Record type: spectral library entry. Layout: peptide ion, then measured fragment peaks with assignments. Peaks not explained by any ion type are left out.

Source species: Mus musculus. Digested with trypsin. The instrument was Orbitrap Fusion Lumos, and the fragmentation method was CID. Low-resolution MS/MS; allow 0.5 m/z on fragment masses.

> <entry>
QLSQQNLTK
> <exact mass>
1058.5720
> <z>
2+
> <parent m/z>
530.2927
| M/Z | rel_int | annotation |
| --- | --- | --- |
| 248.27 | 0.034 | y2 |
| 409.83 | 0.061 | y7^2 |
| 475.42 | 0.045 | y4 |
| 521.53 | 1.000 | precursor-18^2 |
| 568.40 | 0.022 | b5-17 |
| 603.46 | 0.049 | y5 |
| 604.38 | 0.012 | y5 isotope |
| 795.52 | 0.053 | b7-17 |
| 818.57 | 0.058 | y7 |
| 896.63 | 0.027 | b8-17 |
ID confidence: very strong, 98%

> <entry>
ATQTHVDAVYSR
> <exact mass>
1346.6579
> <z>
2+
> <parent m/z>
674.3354
| M/Z | rel_int | annotation |
| --- | --- | --- |
| 425.27 | 0.065 | y3 |
| 524.45 | 0.073 | y4 |
| 539.41 | 0.048 | b5 |
| 588.58 | 0.039 | y10^2 |
| 595.39 | 0.123 | y5 |
| 638.57 | 0.186 | b6 |
| 665.49 | 1.000 | precursor-18^2 |
| 710.44 | 0.193 | y6 |
| 753.48 | 0.050 | b7 |
| 809.53 | 0.155 | y7 |
| 923.62 | 0.059 | b9 |
| 946.62 | 0.151 | y8 |
| 1047.68 | 0.105 | y9 |
ID confidence: very strong, 99%

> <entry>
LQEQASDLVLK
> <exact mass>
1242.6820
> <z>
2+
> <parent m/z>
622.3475
| M/Z | rel_int | annotation |
| --- | --- | --- |
| 242.22 | 0.066 | b2 |
| 499.43 | 0.069 | b4 |
| 542.39 | 0.053 | a5 |
| 587.45 | 0.048 | y5 |
| 613.54 | 1.000 | precursor-18^2 |
| 674.50 | 0.054 | y6 |
| 745.60 | 0.070 | y7 |
| 873.67 | 0.049 | y8 |
| 1002.76 | 0.299 | y9 |
| 1003.71 | 0.048 | y9 isotope |
| 1069.67 | 0.050 | a10 |
ID confidence: very strong, 99%